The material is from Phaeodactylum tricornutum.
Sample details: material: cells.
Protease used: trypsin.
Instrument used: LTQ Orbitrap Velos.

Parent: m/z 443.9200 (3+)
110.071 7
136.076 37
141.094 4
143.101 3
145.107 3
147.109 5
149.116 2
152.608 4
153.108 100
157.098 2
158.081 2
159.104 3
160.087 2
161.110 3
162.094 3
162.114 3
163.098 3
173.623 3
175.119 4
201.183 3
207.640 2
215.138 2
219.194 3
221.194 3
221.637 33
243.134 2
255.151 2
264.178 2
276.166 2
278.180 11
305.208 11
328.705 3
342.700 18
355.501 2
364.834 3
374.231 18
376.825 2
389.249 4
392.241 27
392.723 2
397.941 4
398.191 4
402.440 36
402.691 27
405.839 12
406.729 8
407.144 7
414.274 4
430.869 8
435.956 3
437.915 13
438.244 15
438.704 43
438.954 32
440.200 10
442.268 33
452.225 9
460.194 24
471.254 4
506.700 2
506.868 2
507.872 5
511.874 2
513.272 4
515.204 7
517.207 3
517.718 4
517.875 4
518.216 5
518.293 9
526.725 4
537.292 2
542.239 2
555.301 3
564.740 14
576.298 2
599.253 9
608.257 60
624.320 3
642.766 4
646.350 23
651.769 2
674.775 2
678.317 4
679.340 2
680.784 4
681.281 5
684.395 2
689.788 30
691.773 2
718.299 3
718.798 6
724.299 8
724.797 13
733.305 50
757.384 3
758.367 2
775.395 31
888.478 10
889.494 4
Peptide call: [iTRAQ8plex]-HIEQELTR
Reliability: 99%
Elemental formula: C50[13C]7H96N17[15N]O18
Theoretical neutral mass: 1328.7355 Da
Precursor error: +2.0 ppm
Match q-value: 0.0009
From protein: Chaperone protein dnaK (dnaK, A0T0H7)
Location: 290-297
Organism: Phaeodactylum tricornutum
What each peak is: 110.071 -> immonium H, 175.119 -> y1, 221.637 -> b1++, 276.166 -> y2, 278.180 -> b2++, 342.700 -> b3++, 389.249 -> y3, 406.729 -> b4++, 414.274 -> a1, 437.915 -> parent-H2O+++, 438.244 -> parent-NH3+++, 442.268 -> b1, 471.254 -> b5++, 518.293 -> y4, 646.350 -> y5, 684.395 -> b3, 757.384 -> y6-H2O, 758.367 -> y6-NH3, 775.395 -> y6, 888.478 -> y7